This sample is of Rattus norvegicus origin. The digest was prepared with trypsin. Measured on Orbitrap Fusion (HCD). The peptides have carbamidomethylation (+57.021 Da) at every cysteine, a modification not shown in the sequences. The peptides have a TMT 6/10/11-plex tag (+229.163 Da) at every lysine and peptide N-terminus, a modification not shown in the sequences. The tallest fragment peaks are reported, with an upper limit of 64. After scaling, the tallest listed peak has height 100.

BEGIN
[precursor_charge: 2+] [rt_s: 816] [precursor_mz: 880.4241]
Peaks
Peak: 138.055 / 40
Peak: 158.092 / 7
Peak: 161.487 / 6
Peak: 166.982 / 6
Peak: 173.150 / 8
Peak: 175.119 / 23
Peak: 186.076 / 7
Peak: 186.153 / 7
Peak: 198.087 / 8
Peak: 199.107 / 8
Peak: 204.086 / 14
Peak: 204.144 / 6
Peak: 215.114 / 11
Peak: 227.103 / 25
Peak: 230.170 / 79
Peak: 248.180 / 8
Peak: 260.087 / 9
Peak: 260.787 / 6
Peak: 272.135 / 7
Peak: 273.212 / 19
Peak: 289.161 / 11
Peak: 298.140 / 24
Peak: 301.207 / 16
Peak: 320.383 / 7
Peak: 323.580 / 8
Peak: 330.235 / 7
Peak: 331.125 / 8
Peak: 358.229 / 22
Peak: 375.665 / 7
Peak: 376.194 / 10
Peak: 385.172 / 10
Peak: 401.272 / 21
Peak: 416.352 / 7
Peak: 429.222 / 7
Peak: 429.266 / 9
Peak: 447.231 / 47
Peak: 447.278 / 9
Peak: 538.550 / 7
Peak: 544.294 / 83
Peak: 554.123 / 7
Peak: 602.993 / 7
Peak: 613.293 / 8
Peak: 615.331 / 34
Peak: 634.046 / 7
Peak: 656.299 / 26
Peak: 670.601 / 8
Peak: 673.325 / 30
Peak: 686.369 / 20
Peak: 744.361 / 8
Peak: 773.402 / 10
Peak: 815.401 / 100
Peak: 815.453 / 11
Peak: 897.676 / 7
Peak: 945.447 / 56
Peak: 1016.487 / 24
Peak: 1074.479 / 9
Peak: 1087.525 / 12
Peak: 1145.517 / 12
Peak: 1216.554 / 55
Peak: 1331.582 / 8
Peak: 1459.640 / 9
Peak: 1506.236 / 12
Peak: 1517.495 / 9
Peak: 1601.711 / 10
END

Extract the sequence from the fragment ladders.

Precursor record: m/z 880.4241 | charge 2+ | neutral mass 1758.834 Da.

Start at 19.018 (water plus a proton) and follow the y series from the C-terminus:
y1 175.119: +156.101 = R
y? 289.161: +114.042 = maybe N, or G + G
y? 376.194: +87.033 = S
y? 447.231: +71.037 = A
y? 673.325: +226.094 = maybe E + P; order not shown
y? 744.361: +71.036 = A
y? 815.401: +71.040 = A
y? 1074.479: +259.078 = residues left unassigned
y? 1145.517: +71.038 = A
y? 1216.554: +71.037 = A
y? 1331.582: +115.028 = D
y? 1459.640: +128.058 = maybe Q, or A + G; order not shown
The last y ion falls 300.20 short of MH+, which corresponds to A with the terminal +229.16

Take a proton (1.007) as the start and read the b series from the N-terminus:
b1 301.207: +300.200 = A with the terminal +229.16
b2 358.229: +57.022 = G
b3 429.266: +71.037 = A
b4 544.294: +115.028 = D
b5 615.331: +71.037 = A
b6 686.369: +71.038 = A
b7 773.402: +87.033 = S
b9 945.447: +172.045 = maybe D + G; order not shown
b10 1016.487: +71.040 = A
b11 1087.525: +71.038 = A

These singly charged ions give only part of the sequence: AGADAAS<gap 172.045>AA<gap 226.094>AS<gap 114.042>R.

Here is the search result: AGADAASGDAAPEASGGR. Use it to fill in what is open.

GD accounts for the 172.045 gap (calc. 172.048).
PE accounts for the 226.094 gap (calc. 226.095).
GG accounts for the 114.042 gap (calc. 114.043).
Total: 1758.834 Da calculated, 1758.834 Da from the precursor.

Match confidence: very high
Peaks accounted for: 815.401 y9 | 544.294 b4 | 230.170 whole tag | 945.447 b9 | 1216.554 y14 | 447.231 y5 | 615.331 b5 | 673.325 y7 | 656.299 y7-NH3 | 227.103 internal PE | 298.140 internal APE | 1016.487 b10 | 175.119 y1 | 358.229 b2 | 401.272 a3 | 686.369 b6 | 273.212 a1 | 301.207 b1 | 1145.517 y13 | 1087.525 b11 | 289.161 y3 | 215.114 y2-NH3 | 385.172 internal PEAS | 376.194 y4 | 773.402 b7 | 1074.479 y12 | 1459.640 y17 | 429.266 b3 | 260.087 internal SGD | 744.361 y8 | 1331.582 y15 | 331.125 internal ASGD | 199.107 internal PE-CO | 429.222 y5-H2O | 272.135 y3-NH3 | 158.092 y1-NH3 | 330.235 a2